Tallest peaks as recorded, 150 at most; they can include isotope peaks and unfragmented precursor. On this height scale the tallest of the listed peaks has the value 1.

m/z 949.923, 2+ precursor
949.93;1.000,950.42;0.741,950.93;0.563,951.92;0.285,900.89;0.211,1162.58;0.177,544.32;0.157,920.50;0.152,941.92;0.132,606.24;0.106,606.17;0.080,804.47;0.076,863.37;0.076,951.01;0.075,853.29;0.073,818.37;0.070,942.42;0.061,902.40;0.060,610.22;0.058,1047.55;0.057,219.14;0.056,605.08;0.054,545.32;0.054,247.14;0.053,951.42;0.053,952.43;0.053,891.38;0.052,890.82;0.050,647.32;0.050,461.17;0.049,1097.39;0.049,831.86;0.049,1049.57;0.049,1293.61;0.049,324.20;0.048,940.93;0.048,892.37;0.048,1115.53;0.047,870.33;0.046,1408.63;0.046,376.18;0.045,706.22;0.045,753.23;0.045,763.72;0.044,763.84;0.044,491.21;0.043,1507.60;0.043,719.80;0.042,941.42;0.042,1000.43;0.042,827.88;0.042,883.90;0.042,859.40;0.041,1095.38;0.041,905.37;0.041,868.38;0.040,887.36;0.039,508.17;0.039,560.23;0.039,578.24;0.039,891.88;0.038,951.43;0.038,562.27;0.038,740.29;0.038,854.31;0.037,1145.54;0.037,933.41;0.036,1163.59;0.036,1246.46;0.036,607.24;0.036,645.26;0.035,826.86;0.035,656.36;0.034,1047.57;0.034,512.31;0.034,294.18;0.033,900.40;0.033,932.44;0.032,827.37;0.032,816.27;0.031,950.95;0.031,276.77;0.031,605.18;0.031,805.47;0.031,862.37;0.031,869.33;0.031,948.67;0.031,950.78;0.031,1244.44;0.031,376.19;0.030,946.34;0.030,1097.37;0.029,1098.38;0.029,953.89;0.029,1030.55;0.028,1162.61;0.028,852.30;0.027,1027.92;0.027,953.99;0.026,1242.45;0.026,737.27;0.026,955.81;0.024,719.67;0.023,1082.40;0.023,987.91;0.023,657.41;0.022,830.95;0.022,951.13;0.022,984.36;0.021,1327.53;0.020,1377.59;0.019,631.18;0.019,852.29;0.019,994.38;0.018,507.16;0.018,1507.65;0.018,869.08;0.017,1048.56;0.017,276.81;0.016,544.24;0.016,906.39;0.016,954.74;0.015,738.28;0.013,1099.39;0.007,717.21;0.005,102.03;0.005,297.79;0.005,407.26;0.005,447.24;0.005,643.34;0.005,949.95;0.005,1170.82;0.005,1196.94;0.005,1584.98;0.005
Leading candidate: VFEDDMDQDFLHLFK (0.99)
Modifications: none
Formula: C87H123N19O27S
Share of listed intensity explained: 51%
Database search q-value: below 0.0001
Measured neutral mass: 1897.831 Da
Matched peaks:
219.14 → a2
247.14 → b2
294.18 → y2
376.19 → b3
407.26 → y3
491.21 → b4
544.32 → y4
545.32 → y4 13C
606.24 → b5
607.24 → b5 13C
647.32 → y10++
657.41 → y5
737.27 → b6
738.28 → b6 13C
804.47 → y6
805.47 → y6 13C
818.37 → y13-NH3++
826.86 → y13++
827.37 → y13++ 13C
827.88 → y13++ 13C2
852.30 → b7
868.38 → b14-NH3++
891.38 → y14-H2O++
891.88 → y14-H2O++ 13C
900.40 → y14++
940.93 → prec-H2O++
941.42 → prec-NH3++
949.93 → prec++
950.42 → prec++ 13C
950.93 → prec++ 13C2
1030.55 → y8-NH3
1047.57 → y8
1095.38 → b9
1145.54 → y9-NH3
1162.58 → y9
1163.59 → y9 13C
1242.45 → b10
1293.61 → y10
1408.63 → y11

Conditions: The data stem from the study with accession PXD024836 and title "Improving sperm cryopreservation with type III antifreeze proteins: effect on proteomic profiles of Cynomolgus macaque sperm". Experimental condition: organism: Macaca fascicularis; material: sperm. The proteins were cleaved with trypsin. These spectra were measured on timsTOF Pro.